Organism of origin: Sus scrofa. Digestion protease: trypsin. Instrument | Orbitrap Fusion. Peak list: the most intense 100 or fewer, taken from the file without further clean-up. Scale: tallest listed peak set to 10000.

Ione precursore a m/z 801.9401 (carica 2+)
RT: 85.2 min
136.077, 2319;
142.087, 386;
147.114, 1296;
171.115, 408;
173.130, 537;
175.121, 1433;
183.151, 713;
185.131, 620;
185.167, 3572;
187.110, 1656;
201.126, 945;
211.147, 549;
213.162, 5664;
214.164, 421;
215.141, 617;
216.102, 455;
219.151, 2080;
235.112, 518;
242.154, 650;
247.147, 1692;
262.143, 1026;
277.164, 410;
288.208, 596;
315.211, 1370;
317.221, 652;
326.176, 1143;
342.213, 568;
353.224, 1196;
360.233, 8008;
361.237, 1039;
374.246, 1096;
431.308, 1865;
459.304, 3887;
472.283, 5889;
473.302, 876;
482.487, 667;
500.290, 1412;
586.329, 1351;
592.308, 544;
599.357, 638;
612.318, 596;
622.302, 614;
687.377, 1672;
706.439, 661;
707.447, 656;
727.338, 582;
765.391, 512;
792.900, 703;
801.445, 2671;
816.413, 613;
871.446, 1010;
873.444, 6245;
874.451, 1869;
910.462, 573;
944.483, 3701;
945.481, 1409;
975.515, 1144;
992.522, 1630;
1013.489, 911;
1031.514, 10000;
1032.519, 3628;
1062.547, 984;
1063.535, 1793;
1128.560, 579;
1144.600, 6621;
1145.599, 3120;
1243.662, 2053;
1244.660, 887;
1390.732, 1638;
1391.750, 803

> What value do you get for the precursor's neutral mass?
1601.866 Da; that is (m/z − 1.00728) times 2.

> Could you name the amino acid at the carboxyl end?
Lysine (K)

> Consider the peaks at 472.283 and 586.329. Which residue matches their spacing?
The distance between the peaks is 114.046, which fits the residue mass of asparagine (N), 114.043.

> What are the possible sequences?
VIFVISAGETNPLDK [99%]

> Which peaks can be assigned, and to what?
ion	m/z
y1	147.114
int IS-28	173.130
int PL-28	183.151
a2	185.167
int IS	201.126
int PL	211.147
b2	213.162
b2+i	214.164
int TN	216.102
int FV-28	219.151
int FV	247.147
y2	262.143
int PLD	326.176
b3	360.233
b3+i	361.237
a4	431.308
b4	459.304
y4	472.283
y5	586.329
y6	687.377
y7	816.413
y8	873.444
y8+i	874.451
y9	944.483
y9+i	945.481
y10	1031.514
y10+i	1032.519
y11	1144.600
y11+i	1145.599
y12	1243.662
y12+i	1244.660
y13	1390.732

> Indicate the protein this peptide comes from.
Collagen alpha-5(VI) chain (COL6A5, A0A8D1H7U8), residues 2400 to 2414; it is shared, with other genes numbering 5.

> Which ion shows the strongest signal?
Ion: y10. m/z: 1031.514. Corresponds to the last 10 residues (SAGETNPLDK), charge 1+.

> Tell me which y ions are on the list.
y1, y2, y4, y5, y6, y7, y8, y9, y10, y11, y12 and y13.